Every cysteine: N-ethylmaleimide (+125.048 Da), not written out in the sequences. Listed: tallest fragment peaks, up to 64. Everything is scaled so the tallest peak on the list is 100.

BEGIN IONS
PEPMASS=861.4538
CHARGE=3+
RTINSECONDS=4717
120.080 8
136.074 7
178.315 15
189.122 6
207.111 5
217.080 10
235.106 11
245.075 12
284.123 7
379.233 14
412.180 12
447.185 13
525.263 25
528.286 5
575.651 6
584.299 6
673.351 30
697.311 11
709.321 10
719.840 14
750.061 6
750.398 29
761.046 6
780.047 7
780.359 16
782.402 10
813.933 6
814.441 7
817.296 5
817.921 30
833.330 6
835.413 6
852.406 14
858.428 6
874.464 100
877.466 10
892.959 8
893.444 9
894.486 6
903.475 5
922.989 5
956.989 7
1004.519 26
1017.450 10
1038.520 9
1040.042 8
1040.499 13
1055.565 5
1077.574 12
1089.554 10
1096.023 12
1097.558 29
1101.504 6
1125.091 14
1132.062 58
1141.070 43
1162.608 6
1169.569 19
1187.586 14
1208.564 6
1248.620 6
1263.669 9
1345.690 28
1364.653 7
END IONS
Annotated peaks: 136.074 immonium Y | 189.122 y2+ | 447.185 int PYAD | 528.286 b11++ | 782.402 b16++ | 817.921 b17++ | 835.413 y8+ | 874.464 b18++ | 922.989 b19++ | 1004.519 b20++ | 1040.042 b21++ | 1055.565 b11+ | 1097.558 b22++ | 1132.062 b23-H2O++ | 1141.070 b23++
Top hit: N[+0.9840]ALASKPTTVAVGNTHALPYADSLGL
Match probability: 75%

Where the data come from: Organisms in this study: Yarrowia lipolytica and Rhodotorula toruloides. The sample: strain: IFO0880; material: cells; method: label-free data-dependent acquisition, Orbitrap Fusion Lumos. The sample was digested using trypsin. The fragmentation method was HCD.